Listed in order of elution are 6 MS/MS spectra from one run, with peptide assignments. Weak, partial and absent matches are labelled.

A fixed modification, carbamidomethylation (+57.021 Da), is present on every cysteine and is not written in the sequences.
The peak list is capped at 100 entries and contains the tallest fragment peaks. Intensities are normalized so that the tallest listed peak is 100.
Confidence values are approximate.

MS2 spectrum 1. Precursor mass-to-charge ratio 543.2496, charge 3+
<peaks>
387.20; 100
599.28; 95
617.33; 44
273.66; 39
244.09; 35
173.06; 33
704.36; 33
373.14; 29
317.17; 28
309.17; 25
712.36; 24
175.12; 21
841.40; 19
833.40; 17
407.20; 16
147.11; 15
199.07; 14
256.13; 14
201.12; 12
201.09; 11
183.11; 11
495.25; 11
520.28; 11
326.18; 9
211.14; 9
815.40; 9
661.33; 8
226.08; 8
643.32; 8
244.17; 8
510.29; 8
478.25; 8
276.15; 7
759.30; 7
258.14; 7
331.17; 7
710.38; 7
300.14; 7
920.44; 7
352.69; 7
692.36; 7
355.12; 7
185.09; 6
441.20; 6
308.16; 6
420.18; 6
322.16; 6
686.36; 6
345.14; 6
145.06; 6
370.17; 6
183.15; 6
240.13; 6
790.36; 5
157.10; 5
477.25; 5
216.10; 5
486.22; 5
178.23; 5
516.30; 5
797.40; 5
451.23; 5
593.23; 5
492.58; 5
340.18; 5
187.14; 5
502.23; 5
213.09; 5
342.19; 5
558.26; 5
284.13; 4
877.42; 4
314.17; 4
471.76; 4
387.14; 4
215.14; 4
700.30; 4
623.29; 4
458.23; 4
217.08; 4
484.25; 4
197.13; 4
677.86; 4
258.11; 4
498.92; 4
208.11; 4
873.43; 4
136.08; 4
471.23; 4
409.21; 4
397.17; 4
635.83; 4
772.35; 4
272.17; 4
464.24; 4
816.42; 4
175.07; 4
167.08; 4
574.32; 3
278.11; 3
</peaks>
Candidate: EVKSS(+79.97)PSESPLMEK (70%); or EVKS(+79.97)SPSESPLMEK (30%)
Fragment matches (first sequence): y(1) (147.11), y(2) (276.15), y(3) (407.20), y(4) (520.28), y(5) (617.33), y(5)++ (309.17), y(6) (704.36), y(6)++ (352.69), y(7) (833.40), y(8) (920.44), y(12)++ (700.30), y(2)-H2O (258.14), y(7)-H2O (815.40), b(5)-H2O (593.23), a(2) (201.12), internal-PLM (342.19), internal-PLME (471.23)
Apparently also in the isolation window: DGAELPDPDR/2 at m/z 542.75, with b(2) (173.06), y(1) (175.12), b(3) (244.09), b(4) (373.14), y(3) (387.20), b(5) (486.22), y(4) (502.23), y(5) (599.28), y(6) (712.36), y(7) (841.40)

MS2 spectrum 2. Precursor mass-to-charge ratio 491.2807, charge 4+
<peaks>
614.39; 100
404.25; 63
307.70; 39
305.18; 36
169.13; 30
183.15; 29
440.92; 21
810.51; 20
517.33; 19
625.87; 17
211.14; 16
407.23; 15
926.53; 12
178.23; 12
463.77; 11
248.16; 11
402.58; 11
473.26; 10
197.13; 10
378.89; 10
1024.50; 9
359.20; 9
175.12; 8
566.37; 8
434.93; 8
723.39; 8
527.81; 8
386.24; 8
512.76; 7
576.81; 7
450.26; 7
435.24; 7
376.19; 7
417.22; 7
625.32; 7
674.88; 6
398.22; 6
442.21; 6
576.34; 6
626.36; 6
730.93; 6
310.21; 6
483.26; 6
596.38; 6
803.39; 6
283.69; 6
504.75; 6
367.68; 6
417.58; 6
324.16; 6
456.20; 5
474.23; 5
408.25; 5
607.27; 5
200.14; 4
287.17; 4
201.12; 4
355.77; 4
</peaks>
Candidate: KLRS(+79.97)VSCLKPVPIVGTK (80%); or KLRSVS(+79.97)CLKPVPIVGTK (20%)
Fragment matches (first sequence): y(2) (248.16), y(3) (305.18), y(4) (404.25), y(5) (517.33), y(6) (614.39), y(6)++ (307.70), y(8) (810.51), b(6)++ (376.19), b(8) (1024.50), b(8)++ (512.76), b(9)++ (576.81), b(10)++ (625.32), b(10)+++ (417.22), b(12)++ (723.39), y(3)-H2O (287.17), y(4)-H2O (386.24), y(6)-H2O (596.38), b(5)-H3PO4 (566.37), b(5)-H3PO4++ (283.69), b(6)-NH3++ (367.68), b(7)-H3PO4++ (407.23), b(8)-H3PO4 (926.53), b(8)-H3PO4++ (463.77), b(9)-H3PO4++ (527.81), b(10)-H3PO4++ (576.34), b(11)-H3PO4++ (625.87), internal-PV-CO (169.13), internal-PI-CO (183.15), internal-PV (197.13), internal-PI (211.14), internal-VPI (310.21)

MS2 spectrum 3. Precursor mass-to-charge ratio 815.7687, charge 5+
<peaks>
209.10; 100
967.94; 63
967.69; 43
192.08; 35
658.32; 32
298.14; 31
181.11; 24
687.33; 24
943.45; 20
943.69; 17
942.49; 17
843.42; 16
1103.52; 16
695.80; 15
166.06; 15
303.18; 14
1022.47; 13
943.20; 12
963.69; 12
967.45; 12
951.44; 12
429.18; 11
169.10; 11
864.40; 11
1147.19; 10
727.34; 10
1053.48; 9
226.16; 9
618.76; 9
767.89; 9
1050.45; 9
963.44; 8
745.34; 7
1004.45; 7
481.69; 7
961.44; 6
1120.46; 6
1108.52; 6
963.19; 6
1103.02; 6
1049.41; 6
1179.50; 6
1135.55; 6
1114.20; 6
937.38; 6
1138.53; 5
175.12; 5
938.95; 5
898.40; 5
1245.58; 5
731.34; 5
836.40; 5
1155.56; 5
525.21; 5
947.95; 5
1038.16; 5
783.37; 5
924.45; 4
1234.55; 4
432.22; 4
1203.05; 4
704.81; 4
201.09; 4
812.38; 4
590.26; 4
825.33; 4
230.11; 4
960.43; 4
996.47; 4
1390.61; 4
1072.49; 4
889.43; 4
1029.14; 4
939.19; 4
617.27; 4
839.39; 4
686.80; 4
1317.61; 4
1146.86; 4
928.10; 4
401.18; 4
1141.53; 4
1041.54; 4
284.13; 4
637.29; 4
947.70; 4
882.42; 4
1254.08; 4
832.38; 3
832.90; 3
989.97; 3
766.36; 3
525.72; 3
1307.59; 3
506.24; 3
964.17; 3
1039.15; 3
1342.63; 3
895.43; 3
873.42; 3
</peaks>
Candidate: AHPAEMPKEDSTTFANREDSVVAETQLASHS(+79.97)PEEQR (80%); or AHPAEMPKEDSTTFANREDSVVAETQLAS(+79.97)HSPEEQR (10%)
Fragment matches (first sequence): y(1) (175.12), y(2) (303.18), y(3) (432.22), y(5) (658.32), y(6) (825.33), y(7)++ (481.69), y(8) (1049.41), y(8)++ (525.21), y(9) (1120.46), y(10)++ (617.27), y(19)+++ (731.34), y(20)+++ (783.37), y(25)+++ (961.44), y(30)+++ (1146.86), b(2) (209.10), b(5) (506.24), b(6) (637.29), b(16)++ (864.40), y(6)-H3PO4 (727.34), y(8)-H3PO4 (951.44), y(9)-H3PO4 (1022.47), y(10)-H3PO4 (1135.55), a(2) (181.11), precursor-NH3^5 (812.38), internal-PAE (298.14), internal-PAEM (429.18), y(30)+++ iso1 (1147.19)

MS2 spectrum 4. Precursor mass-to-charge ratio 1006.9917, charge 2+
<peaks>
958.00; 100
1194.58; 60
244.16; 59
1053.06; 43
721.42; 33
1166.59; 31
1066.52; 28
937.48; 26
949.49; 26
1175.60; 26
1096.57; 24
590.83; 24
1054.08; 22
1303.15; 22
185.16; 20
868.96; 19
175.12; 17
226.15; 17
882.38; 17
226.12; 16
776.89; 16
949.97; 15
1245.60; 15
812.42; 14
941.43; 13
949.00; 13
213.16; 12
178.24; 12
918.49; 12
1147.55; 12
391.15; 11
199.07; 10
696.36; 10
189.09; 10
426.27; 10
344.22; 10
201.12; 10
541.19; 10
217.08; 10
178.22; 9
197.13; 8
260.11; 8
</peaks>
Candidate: RLIYFEDEQPPTLS(+79.97)PK (85%)
Fragment matches: y(2) (244.16), b(7) (937.48), b(8) (1066.52), b(9) (1194.58), y(2)-H2O (226.15), y(4)-H3PO4 (426.27), y(7)-H3PO4 (721.42), a(9) (1166.59), precursor-H3PO4++ (958.00)

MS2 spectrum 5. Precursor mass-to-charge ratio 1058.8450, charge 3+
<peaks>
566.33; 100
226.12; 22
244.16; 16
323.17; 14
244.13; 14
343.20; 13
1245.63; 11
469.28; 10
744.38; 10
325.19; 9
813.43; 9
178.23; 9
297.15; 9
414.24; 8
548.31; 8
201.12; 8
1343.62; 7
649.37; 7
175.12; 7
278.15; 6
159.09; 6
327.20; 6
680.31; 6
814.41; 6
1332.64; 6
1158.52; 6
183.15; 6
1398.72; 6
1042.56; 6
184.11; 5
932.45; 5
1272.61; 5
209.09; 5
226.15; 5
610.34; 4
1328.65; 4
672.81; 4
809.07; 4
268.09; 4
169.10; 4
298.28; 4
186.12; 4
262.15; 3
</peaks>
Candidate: DKVATLAEGKEWSLESSPAQNWT(+79.97)PPQPK (80%); or DKVATLAEGKEWSLESS(+79.97)PAQNWTPPQPK (5%)
Fragment matches (first sequence): y(2) (244.16), y(4) (469.28), y(5) (566.33), y(11) (1343.62), b(2) (244.13), b(3) (343.20), b(4) (414.24), y(2)-H2O (226.15), y(6)-H3PO4 (649.37), y(11)-H3PO4 (1245.63), b(2)-H2O (226.12), b(3)-H2O (325.19), internal-PA (169.10), internal-GK (186.12), internal-SL (201.12), internal-PAQ (297.15), internal-PPQ (323.17), imm. W (159.09)

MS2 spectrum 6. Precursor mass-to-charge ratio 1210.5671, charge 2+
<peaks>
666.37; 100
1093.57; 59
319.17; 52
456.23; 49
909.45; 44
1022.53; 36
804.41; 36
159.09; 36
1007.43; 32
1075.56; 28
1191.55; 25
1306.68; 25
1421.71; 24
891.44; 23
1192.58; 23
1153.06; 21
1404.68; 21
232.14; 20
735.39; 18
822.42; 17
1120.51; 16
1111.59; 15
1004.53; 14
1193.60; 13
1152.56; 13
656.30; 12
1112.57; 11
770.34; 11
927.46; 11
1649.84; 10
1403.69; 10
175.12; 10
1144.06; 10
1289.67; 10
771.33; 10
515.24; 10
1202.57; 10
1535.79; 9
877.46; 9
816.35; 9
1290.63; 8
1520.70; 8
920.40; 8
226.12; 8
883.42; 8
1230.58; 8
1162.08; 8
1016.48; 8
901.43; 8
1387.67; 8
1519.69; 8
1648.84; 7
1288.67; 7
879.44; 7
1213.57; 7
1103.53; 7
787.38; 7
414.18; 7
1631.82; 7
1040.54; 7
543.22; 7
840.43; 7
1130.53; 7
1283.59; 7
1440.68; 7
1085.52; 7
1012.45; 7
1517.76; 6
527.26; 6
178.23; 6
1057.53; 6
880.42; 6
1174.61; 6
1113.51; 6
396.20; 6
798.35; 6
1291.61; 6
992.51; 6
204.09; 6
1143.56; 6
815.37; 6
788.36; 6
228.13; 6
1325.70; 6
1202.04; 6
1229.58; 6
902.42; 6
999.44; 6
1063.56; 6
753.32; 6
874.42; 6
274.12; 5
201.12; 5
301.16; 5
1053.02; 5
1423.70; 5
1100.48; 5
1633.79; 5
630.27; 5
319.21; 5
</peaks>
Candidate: LSWGTENLDNVALSSS(+79.97)PIHSGR (98%)
Fragment matches: y(1) (175.12), y(2) (232.14), y(3) (319.17), y(4) (456.23), y(6) (666.37), y(8) (920.40), y(9) (1007.43), y(10) (1120.51), y(11) (1191.55), y(12) (1290.63), y(13) (1404.68), y(14) (1519.69), b(2) (201.12), b(7) (788.36), b(8) (901.43), b(9) (1016.48), b(10) (1130.53), b(11) (1229.58), y(3)-H2O (301.16), y(7)-H3PO4 (735.39), y(7)-NH3 (816.35), y(8)-H3PO4 (822.42), y(9)-H3PO4 (909.45), y(10)-H3PO4 (1022.53), y(11)-H3PO4 (1093.57), y(13)-H3PO4 (1306.68), y(14)-H3PO4 (1421.71), y(16)-H3PO4 (1648.84), b(5)-H2O (527.26), b(6)-H2O (656.30), b(7)-H2O (770.34), b(7)-NH3 (771.33), b(8)-H2O (883.42), b(9)-NH3 (999.44), b(12)-NH3 (1283.59), precursor-NH3++ (1202.04), internal-NL (228.13), internal-SW (274.12), imm. W (159.09), b(11) iso1 (1230.58), y(14) iso1 (1520.70), y(16)-H3PO4 iso1 (1649.84)

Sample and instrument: The biological source of the sample is Mus musculus. Protein digestion was performed with trypsin. The instrument in this experiment was Orbitrap Fusion Lumos; ions were fragmented by HCD.